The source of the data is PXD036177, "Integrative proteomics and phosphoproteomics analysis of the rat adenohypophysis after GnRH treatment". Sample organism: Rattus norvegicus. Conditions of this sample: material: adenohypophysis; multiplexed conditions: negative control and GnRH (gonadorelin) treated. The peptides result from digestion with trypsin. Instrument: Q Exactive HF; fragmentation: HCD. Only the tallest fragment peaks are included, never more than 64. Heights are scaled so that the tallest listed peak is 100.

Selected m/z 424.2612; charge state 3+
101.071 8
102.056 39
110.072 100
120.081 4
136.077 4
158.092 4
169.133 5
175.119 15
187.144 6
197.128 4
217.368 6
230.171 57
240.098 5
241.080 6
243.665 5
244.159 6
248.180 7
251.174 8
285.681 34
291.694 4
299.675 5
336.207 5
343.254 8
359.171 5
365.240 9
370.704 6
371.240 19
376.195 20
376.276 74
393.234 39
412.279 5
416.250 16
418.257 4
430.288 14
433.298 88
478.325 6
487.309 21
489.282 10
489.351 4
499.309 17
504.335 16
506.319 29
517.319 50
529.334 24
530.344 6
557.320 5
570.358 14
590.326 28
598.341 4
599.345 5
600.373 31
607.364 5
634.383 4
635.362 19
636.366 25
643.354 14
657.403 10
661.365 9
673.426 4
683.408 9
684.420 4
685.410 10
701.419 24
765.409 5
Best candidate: [+229.1629]-WIATHGK[+229.1629], 0.99
Calculated mass: 1269.7599 Da
Error: +1.4 ppm
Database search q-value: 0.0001
From protein: Poly (ADP-ribose) polymerase family, member 9 (Parp9, A0A8I6AD67)
Measured neutral mass: 1269.762 Da
Order taken from the database: none
Peak annotations:
376.276  y1
433.298  y2
570.358  y3
285.681  y3^2
336.207  y4^2
416.250  b1
529.334  b2
600.373  b3
701.419  b4
683.408  b4-18
673.426  a4
418.257  precursor-18^3
110.072  immonium H
230.171  whole tag